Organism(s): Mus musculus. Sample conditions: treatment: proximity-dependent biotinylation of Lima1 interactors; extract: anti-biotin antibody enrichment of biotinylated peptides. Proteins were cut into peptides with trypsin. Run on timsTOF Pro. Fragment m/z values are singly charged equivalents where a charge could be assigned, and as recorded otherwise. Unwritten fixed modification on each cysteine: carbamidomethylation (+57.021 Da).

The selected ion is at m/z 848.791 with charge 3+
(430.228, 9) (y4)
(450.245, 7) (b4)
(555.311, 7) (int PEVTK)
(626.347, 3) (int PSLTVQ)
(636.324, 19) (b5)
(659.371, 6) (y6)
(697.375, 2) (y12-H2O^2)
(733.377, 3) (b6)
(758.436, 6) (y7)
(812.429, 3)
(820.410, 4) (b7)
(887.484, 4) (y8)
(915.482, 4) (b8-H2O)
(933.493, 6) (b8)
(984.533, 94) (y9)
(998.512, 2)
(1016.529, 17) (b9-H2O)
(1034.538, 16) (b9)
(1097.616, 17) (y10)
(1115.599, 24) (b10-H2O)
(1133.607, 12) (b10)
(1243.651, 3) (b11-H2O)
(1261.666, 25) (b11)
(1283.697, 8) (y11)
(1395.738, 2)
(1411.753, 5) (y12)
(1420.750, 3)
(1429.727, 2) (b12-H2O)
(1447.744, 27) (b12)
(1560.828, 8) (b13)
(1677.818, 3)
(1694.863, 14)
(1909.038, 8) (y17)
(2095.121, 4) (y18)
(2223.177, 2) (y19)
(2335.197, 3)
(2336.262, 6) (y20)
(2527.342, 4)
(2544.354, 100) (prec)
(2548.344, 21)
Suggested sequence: HALQWPSLTVQWLPEVTKPEGK
P(correct): 99%
Mods: none
Calculated monoisotopic mass: 2543.3536 Da
Matched intensity: 89%
Backbone bonds with an ion: 16 of 21
Organism: Mus musculus
Specificity: one end was not made by the enzyme
Stretches of unproven order: H1-A2, T17-K18, P19-K22